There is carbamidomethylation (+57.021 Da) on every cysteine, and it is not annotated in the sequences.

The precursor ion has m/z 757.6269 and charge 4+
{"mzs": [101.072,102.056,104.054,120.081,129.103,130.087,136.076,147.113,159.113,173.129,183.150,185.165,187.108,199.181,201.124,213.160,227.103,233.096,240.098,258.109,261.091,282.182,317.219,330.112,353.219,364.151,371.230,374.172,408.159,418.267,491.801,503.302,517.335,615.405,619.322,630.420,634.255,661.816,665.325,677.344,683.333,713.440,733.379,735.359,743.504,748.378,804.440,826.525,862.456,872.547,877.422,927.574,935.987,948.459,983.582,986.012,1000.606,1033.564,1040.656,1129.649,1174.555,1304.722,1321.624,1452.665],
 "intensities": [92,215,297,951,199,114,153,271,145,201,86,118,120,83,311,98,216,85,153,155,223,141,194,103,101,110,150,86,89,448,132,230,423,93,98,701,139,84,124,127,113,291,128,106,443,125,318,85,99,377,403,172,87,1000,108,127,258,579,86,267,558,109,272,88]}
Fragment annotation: {"948.459": "b9", "120.081": "imm(F)", "630.420": "y6", "1174.555": "b11", "418.267": "y4", "743.504": "y7", "517.335": "y5", "877.422": "b8", "872.547": "y8", "201.124": "y4-NH3++", "104.054": "imm(M)", "1321.624": "b12", "147.113": "y1", "1129.649": "y10", "1000.606": "y9", "261.091": "int ME", "227.103": "int PE", "102.056": "imm(E)", "129.103": "y1-H2O", "317.219": "y3", "258.109": "int EQ", "240.098": "int EQ-H2O", "371.230": "int LVTG", "159.113": "y3++", "282.182": "int API", "634.255": "int PEFME", "491.801": "y9-H2O++", "677.344": "b6", "748.378": "b7", "187.108": "int SV", "185.165": "int LV-CO", "130.087": "y1-NH3", "983.582": "y9-NH3", "619.322": "int PIHAEA", "213.160": "int LV", "101.072": "imm(Q)", "408.159": "int EFM", "1452.665": "b13", "374.172": "int PEF", "233.096": "int ME-CO"}
Call: [-17.0265]-QFAPIHAEAPEFMEMSVEQEILVTGIK (prob. 99%)
PTMs: cyclisation to pyroglutamate on the N-terminus
Formula: C137H211N31O42S2
Error: +0.5 ppm
Matched intensity: 74%
Protein match: ATP synthase F(1) complex subunit beta, mitochondrial (ATP5F1B, P06576)
Taxon: Homo sapiens
Observed mass: 3026.478 Da
Residues the ladder does not order: Q1-H6, P10-E11, E14-V17, G25-I26

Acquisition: Sample from Homo sapiens. Protein cleavage by trypsin. Which fragmentation method? HCD.